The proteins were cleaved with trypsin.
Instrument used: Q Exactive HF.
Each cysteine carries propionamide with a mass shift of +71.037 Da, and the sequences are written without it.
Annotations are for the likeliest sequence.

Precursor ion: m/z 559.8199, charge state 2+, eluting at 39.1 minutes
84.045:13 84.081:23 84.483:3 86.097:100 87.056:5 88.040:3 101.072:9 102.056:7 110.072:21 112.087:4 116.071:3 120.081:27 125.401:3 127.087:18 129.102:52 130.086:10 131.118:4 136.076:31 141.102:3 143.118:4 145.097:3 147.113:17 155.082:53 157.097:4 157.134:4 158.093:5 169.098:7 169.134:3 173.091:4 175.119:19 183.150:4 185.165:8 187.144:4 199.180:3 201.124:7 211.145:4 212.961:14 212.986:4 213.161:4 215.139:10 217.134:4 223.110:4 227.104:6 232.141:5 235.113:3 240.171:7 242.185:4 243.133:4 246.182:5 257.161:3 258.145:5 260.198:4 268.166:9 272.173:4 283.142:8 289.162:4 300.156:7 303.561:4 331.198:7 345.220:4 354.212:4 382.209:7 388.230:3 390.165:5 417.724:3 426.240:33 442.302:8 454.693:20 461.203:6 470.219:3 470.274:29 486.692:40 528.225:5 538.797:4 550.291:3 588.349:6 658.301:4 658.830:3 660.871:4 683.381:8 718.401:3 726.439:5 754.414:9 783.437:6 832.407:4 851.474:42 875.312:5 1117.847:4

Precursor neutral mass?
1117.625 Da; that is (m/z − 1.00728) times 2.

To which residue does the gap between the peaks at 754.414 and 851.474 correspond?
Observed difference: 97.060. Matching residue: proline (P). Residue mass: 97.053.

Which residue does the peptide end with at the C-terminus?
It is arginine (R).

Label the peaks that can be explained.
y1 175.119 | y2 272.173 | y4 470.274 | y6 683.381 | y7 754.414 | y8 851.474 | y8^2 426.240 | b2 155.082 | b3 268.166 | b6 550.291 | y1-17 158.093 | y8-17^2 417.724 | a2 127.087 | a3 240.171 | internal-PAN 283.142 | internal-PANV 382.209 | immonium L/I 86.097 | immonium N 87.056 | immonium R-17 112.087

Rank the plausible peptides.
GPLPANVPTPR
Reliability: confident